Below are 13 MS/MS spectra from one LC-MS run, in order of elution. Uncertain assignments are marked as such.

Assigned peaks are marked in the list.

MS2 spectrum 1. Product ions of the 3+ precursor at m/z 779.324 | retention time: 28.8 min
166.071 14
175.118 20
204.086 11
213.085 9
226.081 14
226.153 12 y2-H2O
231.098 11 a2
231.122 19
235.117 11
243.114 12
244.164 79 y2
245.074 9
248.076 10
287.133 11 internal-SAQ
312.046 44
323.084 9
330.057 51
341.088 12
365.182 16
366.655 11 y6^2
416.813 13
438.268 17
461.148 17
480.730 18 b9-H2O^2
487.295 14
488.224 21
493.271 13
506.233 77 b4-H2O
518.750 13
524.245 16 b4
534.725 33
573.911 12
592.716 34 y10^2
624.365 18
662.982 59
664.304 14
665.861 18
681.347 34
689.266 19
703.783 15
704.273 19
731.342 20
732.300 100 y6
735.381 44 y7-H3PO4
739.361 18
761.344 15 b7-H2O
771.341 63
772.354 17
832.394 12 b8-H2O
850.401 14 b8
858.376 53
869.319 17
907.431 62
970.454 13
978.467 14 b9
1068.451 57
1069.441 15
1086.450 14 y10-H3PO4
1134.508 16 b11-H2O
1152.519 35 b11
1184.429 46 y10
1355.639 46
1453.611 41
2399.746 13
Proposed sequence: EEKHPASAQSSPSS[Phospho]TPHSS[Phospho]PK, 45%; else EEKHPASAQSSPSST[Phospho]PHSS[Phospho]PK, 15%; else EEKHPASAQSSPS[Phospho]STPHSS[Phospho]PK, 15%; else EEKHPASAQSSPSS[Phospho]TPHS[Phospho]SPK, 5%
Neutral mass: 2334.950 Da

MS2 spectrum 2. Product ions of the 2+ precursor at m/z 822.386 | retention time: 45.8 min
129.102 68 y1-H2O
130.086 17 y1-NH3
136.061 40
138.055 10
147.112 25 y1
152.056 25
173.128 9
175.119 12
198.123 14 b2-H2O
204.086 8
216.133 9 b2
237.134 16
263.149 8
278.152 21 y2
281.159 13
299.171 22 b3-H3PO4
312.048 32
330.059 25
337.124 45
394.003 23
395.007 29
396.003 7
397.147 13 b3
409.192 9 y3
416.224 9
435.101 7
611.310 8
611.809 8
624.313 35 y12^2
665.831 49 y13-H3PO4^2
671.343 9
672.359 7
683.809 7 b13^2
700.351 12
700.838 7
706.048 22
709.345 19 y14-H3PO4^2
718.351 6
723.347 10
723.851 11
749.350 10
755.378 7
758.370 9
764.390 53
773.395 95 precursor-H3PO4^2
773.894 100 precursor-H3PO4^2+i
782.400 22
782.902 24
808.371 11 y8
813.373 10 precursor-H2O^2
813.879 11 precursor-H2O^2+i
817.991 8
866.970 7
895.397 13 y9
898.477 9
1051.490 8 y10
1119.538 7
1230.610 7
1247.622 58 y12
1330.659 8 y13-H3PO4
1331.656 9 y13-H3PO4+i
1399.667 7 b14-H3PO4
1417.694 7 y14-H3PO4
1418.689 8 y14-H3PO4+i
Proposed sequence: KST[Phospho]PVRSPGGSTMMK, 99%
Calculated monoisotopic mass: 1642.7572 Da
Explained intensity: 53%
Bonds covered: 8 of 14
Protein: Paralemmin-1 (Palm, Q920Q0)
Protein's organism: Rattus norvegicus
Neutral mass: 1642.757 Da
Residues the ladder does not order: K1-S2, P4-V5, P8-T12

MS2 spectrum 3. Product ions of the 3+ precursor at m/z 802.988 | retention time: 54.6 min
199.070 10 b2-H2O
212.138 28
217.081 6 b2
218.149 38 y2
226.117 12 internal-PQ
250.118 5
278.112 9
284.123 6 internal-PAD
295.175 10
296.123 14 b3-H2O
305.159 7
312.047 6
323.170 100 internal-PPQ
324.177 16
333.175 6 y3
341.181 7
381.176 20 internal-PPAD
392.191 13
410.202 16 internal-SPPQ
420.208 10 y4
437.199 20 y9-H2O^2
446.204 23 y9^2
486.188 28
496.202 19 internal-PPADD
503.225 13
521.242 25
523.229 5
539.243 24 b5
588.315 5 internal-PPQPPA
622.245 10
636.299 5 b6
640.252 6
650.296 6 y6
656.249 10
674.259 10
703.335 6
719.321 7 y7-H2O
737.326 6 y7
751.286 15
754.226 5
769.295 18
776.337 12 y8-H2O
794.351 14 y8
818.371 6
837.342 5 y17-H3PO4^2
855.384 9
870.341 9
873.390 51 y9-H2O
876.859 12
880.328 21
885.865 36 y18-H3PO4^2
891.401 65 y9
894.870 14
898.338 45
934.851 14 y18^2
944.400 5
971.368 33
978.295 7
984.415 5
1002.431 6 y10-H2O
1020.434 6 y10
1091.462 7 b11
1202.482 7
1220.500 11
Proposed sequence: ESPPQPPADDGS[Phospho]EEPGSETSDAK, 55%; else ESPPQPPADDGSEEPGS[Phospho]ETSDAK, 40%
Neutral mass: 2405.942 Da

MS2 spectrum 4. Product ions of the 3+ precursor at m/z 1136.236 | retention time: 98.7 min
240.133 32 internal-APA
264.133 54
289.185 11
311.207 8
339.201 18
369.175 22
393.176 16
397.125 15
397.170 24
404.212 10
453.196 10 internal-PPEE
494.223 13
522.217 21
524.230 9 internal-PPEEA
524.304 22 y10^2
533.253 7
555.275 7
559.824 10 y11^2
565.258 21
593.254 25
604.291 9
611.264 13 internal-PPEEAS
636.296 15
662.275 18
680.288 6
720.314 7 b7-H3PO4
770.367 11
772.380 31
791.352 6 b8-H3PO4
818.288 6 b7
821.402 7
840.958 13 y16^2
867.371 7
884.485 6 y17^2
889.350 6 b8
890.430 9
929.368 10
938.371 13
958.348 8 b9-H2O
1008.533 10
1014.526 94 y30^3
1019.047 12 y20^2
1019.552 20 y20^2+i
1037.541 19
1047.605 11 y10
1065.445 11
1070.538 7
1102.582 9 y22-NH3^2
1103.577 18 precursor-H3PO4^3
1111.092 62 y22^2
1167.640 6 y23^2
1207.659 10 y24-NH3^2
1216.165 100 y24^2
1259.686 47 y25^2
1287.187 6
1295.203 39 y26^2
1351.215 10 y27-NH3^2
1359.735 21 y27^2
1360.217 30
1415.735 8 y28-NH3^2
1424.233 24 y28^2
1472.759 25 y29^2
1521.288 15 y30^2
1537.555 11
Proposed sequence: T[Phospho]PSPPEEASPLPSPTASPNHTLAPASPAPVRPR, 50%; else TPS[Phospho]PPEEASPLPSPTASPNHTLAPASPAPVRPR, 35%
Neutral mass: 3405.686 Da

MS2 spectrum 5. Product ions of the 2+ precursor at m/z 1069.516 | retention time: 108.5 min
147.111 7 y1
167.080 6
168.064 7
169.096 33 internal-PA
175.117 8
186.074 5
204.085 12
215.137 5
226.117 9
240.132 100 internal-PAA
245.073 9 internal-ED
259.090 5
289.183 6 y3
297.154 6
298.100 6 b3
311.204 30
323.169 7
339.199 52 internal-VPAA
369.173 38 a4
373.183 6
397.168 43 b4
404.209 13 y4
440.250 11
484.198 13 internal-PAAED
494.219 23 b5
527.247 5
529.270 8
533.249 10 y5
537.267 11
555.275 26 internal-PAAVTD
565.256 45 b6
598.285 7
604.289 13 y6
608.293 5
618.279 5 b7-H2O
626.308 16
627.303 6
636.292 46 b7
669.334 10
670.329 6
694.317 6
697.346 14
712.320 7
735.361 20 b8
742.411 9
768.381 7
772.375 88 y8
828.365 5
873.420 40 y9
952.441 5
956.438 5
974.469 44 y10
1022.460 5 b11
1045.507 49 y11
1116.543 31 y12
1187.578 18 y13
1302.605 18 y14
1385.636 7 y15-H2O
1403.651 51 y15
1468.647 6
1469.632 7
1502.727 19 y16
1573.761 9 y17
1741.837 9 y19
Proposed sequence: [Gln->pyro-Glu]-QADVPAAVTDAAATTPAAEDAAK, 99%
Calculated monoisotopic mass: 2137.0175 Da
Explained intensity: 77%
Bonds covered: 18 of 22
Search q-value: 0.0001
Protein: Neuromodulin (Gap43, P07936)
Protein's organism: Rattus norvegicus
Neutral mass: 2137.017 Da
Residues the ladder does not order: Q1-D3, P16-A17

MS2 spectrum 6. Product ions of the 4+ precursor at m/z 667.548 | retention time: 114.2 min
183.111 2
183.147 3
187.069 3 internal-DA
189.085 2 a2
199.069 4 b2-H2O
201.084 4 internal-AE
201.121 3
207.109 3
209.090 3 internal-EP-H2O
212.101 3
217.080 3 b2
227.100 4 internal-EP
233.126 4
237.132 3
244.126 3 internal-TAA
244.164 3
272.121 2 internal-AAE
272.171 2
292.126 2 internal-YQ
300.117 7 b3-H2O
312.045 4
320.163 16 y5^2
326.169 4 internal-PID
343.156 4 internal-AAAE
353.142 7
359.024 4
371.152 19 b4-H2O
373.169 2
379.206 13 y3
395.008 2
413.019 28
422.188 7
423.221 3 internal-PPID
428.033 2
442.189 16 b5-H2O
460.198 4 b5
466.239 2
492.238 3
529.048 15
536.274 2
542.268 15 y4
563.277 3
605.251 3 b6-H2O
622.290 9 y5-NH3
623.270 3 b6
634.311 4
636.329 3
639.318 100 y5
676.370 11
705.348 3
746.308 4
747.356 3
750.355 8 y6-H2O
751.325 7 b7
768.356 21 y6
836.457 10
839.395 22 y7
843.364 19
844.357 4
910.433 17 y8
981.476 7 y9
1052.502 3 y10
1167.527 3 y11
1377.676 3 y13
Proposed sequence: ESTAAYQTSSS[Phospho]PPIDAAAAEPYGFR, 65%; else ESTAAYQTSS[Phospho]SPPIDAAAAEPYGFR, 15%; else ESTAAYQTS[Phospho]SSPPIDAAAAEPYGFR, 10%
Protein: Microtubule-associated protein 1B (Map1b, P15205)
Protein's organism: Rattus norvegicus
Neutral mass: 2666.163 Da

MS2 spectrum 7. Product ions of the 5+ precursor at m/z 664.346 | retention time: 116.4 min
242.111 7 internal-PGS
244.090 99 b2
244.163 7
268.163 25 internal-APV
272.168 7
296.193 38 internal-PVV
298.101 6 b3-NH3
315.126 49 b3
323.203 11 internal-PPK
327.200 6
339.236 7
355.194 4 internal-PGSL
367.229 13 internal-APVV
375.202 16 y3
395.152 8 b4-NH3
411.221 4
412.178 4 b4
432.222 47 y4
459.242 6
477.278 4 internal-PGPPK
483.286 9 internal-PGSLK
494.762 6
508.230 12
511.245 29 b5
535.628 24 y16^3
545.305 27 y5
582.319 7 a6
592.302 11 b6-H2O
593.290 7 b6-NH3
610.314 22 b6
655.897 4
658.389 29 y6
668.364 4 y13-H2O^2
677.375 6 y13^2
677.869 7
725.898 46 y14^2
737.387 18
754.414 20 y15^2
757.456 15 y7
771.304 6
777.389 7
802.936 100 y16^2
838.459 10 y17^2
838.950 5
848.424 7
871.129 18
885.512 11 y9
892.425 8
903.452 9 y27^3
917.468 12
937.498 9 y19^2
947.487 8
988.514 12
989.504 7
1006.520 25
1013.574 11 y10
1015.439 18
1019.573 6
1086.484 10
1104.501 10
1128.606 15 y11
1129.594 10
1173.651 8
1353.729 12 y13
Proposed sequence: DQAPVVPGSLKGQS[Phospho]PTAPGPPKDQGAVLLGPMK, 85%; else DQAPVVPGS[Phospho]LKGQSPTAPGPPKDQGAVLLGPMK, 10%
Calculated monoisotopic mass: 3316.6891 Da
Explained intensity: 75%
Bonds covered: 19 of 32
Protein: Microtubule-associated protein 6 (Map6, Q63560)
Protein's organism: Rattus norvegicus
Neutral mass: 3316.694 Da
Residues the ladder does not order: D1-Q2, P7-S14, P15-T16, P21-K22, G25-A26, P31-K33

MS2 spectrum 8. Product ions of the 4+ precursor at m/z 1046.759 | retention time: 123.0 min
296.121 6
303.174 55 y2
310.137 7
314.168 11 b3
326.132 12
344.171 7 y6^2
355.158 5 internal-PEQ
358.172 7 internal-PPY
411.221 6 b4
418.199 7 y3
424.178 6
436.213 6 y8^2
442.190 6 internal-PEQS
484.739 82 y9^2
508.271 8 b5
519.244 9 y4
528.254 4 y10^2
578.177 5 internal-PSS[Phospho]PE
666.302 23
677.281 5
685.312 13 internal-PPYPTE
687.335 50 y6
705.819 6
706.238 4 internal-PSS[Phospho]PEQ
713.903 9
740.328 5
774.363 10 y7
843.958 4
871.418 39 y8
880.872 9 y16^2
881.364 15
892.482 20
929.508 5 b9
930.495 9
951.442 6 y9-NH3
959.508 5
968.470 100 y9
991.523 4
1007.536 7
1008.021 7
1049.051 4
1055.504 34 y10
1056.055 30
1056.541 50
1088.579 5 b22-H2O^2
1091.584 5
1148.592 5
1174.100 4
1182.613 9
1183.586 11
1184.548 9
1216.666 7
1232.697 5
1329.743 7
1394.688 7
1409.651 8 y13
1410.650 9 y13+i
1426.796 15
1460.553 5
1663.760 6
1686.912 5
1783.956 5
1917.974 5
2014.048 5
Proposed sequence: LEAPPPPNLGSGLGTKPLPPYPTEPSS[Phospho]PEQSPPSPATDQR, 60%; else LEAPPPPNLGSGLGTKPLPPYPTEPS[Phospho]SPEQSPPSPATDQR, 15%; else LEAPPPPNLGS[Phospho]GLGTKPLPPYPTEPSSPEQSPPSPATDQR, 5%
Neutral mass: 4183.007 Da

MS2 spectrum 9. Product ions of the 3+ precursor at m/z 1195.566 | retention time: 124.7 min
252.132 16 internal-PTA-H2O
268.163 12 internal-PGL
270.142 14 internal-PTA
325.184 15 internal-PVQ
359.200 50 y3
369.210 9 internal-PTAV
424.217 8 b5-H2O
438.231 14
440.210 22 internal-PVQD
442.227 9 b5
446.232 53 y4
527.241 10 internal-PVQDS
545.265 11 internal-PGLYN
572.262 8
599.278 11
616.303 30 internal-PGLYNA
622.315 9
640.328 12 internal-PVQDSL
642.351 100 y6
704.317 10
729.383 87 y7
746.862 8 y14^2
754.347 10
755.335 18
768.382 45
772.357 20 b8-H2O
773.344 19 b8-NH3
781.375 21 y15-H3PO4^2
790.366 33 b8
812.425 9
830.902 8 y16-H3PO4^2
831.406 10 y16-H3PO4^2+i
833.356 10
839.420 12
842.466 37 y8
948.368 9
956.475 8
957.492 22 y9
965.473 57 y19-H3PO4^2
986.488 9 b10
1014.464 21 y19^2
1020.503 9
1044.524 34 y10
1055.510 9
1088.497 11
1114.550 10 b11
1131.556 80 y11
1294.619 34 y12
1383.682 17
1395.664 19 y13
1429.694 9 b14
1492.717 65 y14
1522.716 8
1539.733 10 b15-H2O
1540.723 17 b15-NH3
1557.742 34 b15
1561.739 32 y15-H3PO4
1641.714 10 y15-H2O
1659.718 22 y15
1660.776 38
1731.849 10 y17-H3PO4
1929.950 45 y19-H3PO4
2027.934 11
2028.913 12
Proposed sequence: SSPGLYNAPVQDSLQPTAVS[Phospho]PTYSSDISPVSPSR, 99%
Calculated monoisotopic mass: 3583.6720 Da
Explained intensity: 80%
Bonds covered: 18 of 33
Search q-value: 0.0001
Protein: Synaptopodin (Synpo, Q9Z327)
Protein's organism: Rattus norvegicus
Neutral mass: 3583.676 Da
Residues the ladder does not order: S1-L5, Y6-A8, P9-V10, D12-L14, P16-V19, P29-V30, P32-R34

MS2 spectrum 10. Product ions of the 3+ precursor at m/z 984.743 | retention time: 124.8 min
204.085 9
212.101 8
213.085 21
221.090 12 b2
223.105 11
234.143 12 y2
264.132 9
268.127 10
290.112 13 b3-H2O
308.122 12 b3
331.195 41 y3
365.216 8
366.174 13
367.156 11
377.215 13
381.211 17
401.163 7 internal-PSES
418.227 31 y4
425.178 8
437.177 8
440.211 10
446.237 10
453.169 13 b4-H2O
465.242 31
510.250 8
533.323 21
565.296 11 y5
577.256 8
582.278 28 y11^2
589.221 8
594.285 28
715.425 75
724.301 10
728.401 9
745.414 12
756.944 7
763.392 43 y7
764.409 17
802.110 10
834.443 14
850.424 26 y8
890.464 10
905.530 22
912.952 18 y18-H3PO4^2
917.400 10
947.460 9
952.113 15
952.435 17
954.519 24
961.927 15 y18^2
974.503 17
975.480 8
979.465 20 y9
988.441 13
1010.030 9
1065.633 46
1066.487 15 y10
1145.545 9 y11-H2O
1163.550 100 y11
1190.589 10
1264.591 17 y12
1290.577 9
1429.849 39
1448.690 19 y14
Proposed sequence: GYSYFTGSS[Phospho]PPLS[Phospho]PSTPSESPTFSPSK, 60%; else GYSYFT[Phospho]GSSPPLS[Phospho]PSTPSESPTFSPSK, 15%; else GYSYFTGS[Phospho]SPPLS[Phospho]PSTPSESPTFSPSK, 15%
Protein: Protein bassoon (Bsn, O88778)
Protein's organism: Rattus norvegicus
Neutral mass: 2951.207 Da

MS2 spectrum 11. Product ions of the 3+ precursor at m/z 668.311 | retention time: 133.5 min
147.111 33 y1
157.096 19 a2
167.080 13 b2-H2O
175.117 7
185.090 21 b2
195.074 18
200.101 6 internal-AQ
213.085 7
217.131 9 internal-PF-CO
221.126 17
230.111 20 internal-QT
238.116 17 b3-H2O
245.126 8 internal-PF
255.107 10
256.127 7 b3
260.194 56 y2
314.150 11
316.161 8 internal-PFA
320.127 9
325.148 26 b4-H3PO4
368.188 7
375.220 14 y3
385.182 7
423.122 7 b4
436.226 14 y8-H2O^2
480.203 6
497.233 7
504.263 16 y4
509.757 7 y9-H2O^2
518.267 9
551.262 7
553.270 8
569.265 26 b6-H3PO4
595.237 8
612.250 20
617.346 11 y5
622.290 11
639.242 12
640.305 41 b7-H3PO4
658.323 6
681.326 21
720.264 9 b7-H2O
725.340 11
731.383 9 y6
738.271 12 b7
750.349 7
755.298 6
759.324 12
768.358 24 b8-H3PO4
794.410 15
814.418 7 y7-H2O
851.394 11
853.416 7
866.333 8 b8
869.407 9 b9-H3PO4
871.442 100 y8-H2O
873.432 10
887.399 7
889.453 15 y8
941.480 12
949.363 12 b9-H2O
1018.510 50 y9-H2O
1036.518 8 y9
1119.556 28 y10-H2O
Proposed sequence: SPAS[Phospho]PFAQTFGTNLEDIK, 70%; else S[Phospho]PASPFAQTFGTNLEDIK, 20%
Protein: Microtubule-associated protein 2 (Map2, P15146)
Protein's organism: Rattus norvegicus
Neutral mass: 2001.911 Da

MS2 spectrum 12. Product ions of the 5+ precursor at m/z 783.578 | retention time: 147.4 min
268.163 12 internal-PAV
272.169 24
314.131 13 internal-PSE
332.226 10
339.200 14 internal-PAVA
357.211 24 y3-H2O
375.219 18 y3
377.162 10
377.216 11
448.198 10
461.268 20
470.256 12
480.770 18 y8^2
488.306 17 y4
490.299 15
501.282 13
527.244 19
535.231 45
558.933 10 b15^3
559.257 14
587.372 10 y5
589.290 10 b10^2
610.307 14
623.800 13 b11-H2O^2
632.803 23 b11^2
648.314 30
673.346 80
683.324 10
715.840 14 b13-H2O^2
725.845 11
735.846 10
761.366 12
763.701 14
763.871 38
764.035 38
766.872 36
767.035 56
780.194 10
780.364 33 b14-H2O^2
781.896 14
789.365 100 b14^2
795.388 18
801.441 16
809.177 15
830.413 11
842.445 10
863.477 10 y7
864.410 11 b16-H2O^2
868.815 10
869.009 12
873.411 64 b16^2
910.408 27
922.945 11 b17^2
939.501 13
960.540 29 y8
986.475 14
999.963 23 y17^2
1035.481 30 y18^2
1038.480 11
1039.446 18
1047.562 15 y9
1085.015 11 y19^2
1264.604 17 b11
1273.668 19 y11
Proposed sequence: KAEHIC[Carbamidomethyl]THSLSPSEPAVASVEKDS[Phospho]PESPFEVIIDK, 80%; else KAEHIC[Carbamidomethyl]THSLSPSEPAVAS[Phospho]VEKDSPESPFEVIIDK, 10%
Protein: Reticulon-3 (Rtn3, Q6RJR6)
Protein's organism: Rattus norvegicus
Neutral mass: 3912.854 Da

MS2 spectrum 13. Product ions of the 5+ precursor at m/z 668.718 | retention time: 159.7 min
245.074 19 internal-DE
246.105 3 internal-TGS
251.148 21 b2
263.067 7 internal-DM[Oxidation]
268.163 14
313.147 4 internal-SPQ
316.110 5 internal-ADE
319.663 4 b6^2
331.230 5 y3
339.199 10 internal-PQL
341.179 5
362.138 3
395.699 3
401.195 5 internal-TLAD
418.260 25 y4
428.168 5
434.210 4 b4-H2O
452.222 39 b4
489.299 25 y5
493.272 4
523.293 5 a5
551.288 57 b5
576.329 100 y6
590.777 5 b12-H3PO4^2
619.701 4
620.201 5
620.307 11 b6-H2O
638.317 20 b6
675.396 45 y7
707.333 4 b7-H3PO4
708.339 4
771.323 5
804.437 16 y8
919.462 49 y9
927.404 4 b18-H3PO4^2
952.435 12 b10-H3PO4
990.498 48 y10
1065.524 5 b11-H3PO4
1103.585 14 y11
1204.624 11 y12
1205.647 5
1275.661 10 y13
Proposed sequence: HLSNVSS[Phospho]TGSIDM[Oxidation]VDSPQLATLADEVSASLAK, 40%; else HLSNVSSTGS[Phospho]IDM[Oxidation]VDSPQLATLADEVSASLAK, 25%; else HLSNVSST[Phospho]GSIDM[Oxidation]VDSPQLATLADEVSASLAK, 25%; else HLSNVSSTGSIDM[Oxidation]VDS[Phospho]PQLATLADEVSASLAK, 10%
Neutral mass: 3338.554 Da

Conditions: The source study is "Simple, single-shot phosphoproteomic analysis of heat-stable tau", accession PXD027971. The study covers Macaca mulatta and Rattus norvegicus. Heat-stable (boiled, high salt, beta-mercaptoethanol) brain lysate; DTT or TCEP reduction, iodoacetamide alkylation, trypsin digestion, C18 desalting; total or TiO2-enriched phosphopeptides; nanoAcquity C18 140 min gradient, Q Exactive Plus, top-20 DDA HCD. Digestion enzyme: trypsin.